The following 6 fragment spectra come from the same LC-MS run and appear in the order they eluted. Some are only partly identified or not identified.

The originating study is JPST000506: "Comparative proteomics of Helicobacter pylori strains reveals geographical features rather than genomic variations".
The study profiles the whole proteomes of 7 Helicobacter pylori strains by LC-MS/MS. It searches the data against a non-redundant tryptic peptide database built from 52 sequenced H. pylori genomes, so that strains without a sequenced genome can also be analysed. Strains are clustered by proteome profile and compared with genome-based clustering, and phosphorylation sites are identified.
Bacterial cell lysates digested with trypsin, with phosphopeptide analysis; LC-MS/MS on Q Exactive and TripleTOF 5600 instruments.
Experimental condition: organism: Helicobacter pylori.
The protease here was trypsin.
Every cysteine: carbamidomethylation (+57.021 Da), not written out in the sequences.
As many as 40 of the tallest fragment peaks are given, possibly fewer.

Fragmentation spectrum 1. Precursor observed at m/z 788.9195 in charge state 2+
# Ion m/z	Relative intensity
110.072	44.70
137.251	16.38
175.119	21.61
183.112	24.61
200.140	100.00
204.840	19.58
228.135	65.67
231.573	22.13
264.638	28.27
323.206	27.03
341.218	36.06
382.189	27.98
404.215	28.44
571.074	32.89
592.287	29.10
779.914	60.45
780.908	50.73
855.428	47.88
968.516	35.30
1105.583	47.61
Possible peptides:
1) QVIMHILNSHQEK, tentative
2) QVIMHLLNSHQEK, tentative
Mass alone cannot separate the I and L versions.
Assigned peaks (top candidate): 110.072: imm. H, 200.140: a2, 228.135: b2, 323.206: b3-H2O, 341.218: b3, 382.189: IMH internal, 404.215: y3, 592.287: b5-NH3, 779.914: precursor-H2O++, 855.428: y7, 968.516: y8, 1105.583: y9

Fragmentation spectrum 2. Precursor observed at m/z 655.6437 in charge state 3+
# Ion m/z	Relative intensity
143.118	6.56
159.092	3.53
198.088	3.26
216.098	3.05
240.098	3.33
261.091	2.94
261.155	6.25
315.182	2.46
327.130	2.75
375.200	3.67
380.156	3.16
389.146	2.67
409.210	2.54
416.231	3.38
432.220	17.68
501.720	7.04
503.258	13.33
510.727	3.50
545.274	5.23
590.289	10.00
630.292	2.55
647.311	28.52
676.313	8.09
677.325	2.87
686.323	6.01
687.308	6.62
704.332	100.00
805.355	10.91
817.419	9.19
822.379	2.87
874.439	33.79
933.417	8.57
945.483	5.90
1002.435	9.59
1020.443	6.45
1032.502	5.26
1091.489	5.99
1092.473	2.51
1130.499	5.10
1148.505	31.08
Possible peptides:
1) KWTEMEQSAGLGGSAGNNK, firm
Assigned peaks: 159.092: imm. W, 198.088: QS-H2O internal, 216.098: QS internal, 261.091: EM internal, 261.155: y2, 315.182: b2, 375.200: y3, 389.146: MEQ internal, 409.210: y9++, 416.231: b3, 432.220: y4, 501.720: b8-H2O++, 503.258: y5, 510.727: b8++, 545.274: b4, 590.289: y6, 647.311: y7, 676.313: b5, 686.323: y8-H2O, 687.308: y8-NH3, 704.332: y8, 805.355: b6, 817.419: y9, 874.439: y10, 933.417: b7, 945.483: y11, 1002.435: b8-H2O, 1020.443: b8, 1032.502: y12, 1091.489: b9, 1130.499: b10-H2O, 1148.505: b10

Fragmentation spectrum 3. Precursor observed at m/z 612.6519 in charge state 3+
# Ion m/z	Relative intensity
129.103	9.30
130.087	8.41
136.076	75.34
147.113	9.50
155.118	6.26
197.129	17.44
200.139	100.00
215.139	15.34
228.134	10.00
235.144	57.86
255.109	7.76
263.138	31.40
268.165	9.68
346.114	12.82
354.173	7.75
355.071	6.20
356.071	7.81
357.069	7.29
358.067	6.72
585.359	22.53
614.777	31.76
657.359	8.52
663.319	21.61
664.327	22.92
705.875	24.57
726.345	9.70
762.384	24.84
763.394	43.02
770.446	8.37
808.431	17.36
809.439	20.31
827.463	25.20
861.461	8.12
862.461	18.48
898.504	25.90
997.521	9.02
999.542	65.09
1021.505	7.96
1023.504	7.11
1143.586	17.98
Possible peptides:
1) VYYPGLPTHPNHELAK, good
Assigned peaks: 129.103: y1-H2O, 130.087: y1-NH3, 136.076: imm. Y, 147.113: y1, 200.139: y2-H2O, 235.144: a2, 263.138: b2, 268.165: PGL internal, 657.359: y12++, 705.875: y13++, 808.431: y7, 1143.586: y10

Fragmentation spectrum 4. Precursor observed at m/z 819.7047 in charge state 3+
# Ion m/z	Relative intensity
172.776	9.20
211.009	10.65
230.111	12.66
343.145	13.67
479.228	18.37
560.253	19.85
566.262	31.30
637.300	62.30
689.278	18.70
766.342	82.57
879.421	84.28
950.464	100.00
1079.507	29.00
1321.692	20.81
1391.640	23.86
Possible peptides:
1) MTQAQM(+15.99)TQLSNQEALEASTCAK, good
Assigned peaks: 343.145: b3-H2O, 479.228: y4, 560.253: b5, 566.262: y5, 637.300: y6, 689.278: b6-H2O, 766.342: y7, 879.421: y8, 950.464: y9, 1079.507: y10

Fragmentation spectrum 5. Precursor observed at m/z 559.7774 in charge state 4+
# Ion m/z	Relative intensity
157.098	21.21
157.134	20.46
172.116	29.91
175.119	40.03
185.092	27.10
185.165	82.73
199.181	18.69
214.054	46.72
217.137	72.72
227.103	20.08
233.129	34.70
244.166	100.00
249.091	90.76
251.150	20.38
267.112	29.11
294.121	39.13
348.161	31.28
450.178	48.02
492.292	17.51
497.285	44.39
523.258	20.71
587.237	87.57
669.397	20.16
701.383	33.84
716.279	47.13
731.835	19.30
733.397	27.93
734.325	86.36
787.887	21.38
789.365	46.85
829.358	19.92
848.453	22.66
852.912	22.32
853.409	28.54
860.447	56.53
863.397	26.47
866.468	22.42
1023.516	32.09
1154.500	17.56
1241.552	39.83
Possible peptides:
1) TM(+15.99)VALMENHQQADGSIHIPK, good
Assigned peaks: 185.092: b2-CH4SO, 244.166: y2, 249.091: b2, 251.150: y7+++, 348.161: b3, 734.325: b13-H2O++, 848.453: y8-H2O, 852.912: y15++, 853.409: y15++ iso1, 866.468: y8, 1154.500: b10-NH3

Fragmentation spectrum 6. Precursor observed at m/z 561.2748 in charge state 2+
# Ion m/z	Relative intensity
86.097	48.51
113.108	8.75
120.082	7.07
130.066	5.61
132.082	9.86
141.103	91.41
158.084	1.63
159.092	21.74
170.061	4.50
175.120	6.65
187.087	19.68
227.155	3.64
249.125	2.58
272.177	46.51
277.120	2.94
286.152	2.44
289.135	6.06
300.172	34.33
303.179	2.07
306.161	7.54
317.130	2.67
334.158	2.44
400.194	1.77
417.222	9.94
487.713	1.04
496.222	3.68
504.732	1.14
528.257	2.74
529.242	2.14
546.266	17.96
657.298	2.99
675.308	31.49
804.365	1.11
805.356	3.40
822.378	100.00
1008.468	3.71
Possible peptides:
1) IWFEENQR, firm
Assigned peaks: 86.097: imm. L/I, 120.082: imm. F, 159.092: imm. W, 175.120: y1, 249.125: FE-CO internal, 272.177: a2, 277.120: FE internal, 286.152: y2-NH3, 300.172: b2, 303.179: y2, 306.161: WF-CO internal, 334.158: WF internal, 400.194: y3-NH3, 417.222: y3, 496.222: y7-NH3++, 504.732: y7++, 528.257: y4-H2O, 529.242: y4-NH3, 546.266: y4, 657.298: y5-H2O, 675.308: y5, 804.365: y6-H2O, 805.356: y6-NH3, 822.378: y6